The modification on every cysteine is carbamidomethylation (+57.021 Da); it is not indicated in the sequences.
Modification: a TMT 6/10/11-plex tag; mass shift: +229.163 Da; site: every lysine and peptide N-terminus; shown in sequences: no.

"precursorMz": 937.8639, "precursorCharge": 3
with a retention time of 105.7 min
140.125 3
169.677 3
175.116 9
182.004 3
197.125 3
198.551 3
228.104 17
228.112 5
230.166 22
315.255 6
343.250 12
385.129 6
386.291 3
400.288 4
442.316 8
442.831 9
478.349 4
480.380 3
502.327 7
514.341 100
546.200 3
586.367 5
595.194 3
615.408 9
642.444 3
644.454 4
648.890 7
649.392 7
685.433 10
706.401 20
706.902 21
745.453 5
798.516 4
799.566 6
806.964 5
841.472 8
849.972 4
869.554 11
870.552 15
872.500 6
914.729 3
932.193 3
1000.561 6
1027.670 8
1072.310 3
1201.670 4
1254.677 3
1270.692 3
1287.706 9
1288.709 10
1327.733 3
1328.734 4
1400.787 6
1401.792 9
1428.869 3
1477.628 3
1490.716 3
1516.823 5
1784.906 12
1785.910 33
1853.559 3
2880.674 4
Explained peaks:
y1 +R	175.116
y4 +TIL	502.327
y5 +I	615.408
y7 +QE	872.500
y8 +Q	1000.561
y11 +SSL	1287.706
y12 +I	1400.787
y16	1784.906
b1 +I	343.250
b2 +V	442.316
b3 +K	799.566
b3^2+	400.288
b5 +LD	1027.670
b5^2+	514.341
b8^2+ +PGD	648.890
b9^2+ +D	706.401
b12^2+ +ISS	849.972
y11-NH3	1270.692
a1	315.255
p-NH3^3+	932.193
int. DPGD	385.129
int. KLD	586.367
int. VKLD	685.433
tag ion	230.166
b8^2+ 13C	649.392
b9^2+ 13C	706.902
y11 13C	1288.709
y12 13C	1401.792
Candidate: IVKLDPGDDISSLQQEITILR 0.99
Modified residues: only the fixed ones; Chemical formula: C119[13C]8H217N29[15N]2O39; Calculated monoisotopic mass: 2810.6159 Da; Precursor mass error: -16.4 ppm; Matched intensity: 64%; Backbone bonds with an ion: 13 of 20; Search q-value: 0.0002; Protein match: Mitogen-activated protein kinase kinase kinase kinase 2 (Map4k2, Q61161); Location: 46-66

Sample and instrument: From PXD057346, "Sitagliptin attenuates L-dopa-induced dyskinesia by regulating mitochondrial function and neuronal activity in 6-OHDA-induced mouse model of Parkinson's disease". Species of origin: Mus musculus. The sample: run type: fraction series; material: striatum; mixed conditions: vehicle + L-dopa and sitagliptin + L-dopa; fraction: fraction 09. Protease: trypsin. Instrument: Orbitrap Exploris 240, HCD.